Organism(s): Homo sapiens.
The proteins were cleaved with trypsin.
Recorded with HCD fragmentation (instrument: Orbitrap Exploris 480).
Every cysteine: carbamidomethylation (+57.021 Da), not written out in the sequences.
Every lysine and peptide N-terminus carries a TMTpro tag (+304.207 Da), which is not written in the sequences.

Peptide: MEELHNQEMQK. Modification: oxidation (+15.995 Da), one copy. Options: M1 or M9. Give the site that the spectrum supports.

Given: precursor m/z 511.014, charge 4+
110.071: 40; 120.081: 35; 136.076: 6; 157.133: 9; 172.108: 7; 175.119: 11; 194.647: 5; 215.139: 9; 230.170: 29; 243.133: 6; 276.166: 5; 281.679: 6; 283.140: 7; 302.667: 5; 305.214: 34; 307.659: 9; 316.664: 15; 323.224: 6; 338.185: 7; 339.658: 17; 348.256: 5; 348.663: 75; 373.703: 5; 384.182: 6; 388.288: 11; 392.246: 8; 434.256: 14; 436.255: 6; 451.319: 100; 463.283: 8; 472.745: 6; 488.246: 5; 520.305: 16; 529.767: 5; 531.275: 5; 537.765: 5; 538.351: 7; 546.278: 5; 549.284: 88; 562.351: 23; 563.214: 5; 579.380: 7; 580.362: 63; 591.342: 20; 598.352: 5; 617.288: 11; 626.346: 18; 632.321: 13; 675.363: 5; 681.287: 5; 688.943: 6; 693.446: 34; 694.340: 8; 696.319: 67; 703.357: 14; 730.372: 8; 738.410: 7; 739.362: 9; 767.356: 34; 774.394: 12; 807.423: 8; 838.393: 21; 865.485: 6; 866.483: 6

The modification resides on M9; written in full, MEELHNQEM(+15.99)QK. The ion evidence from y6^2+ at 549.284, b3 at 694.340 and b4 at 807.423 matches a modified M9 and not a modification on M1.

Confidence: near certain
Peak assignments: immonium H 110.071; y2-NH3^2+ 281.679; cleaved tag 305.214; b1 436.255; y1 451.319; b5^2+ 472.745; b6^2+ 529.767; y6^2+ 549.284; y2-NH3 562.351; y2 579.380; b3 694.340; b4 807.423
Likely also present: EDM(+15.99)AALEK, charge 3, m/z 510.95; its peaks: y2 580.362; y3 693.446; b3 696.319; b4 767.356; b5 838.393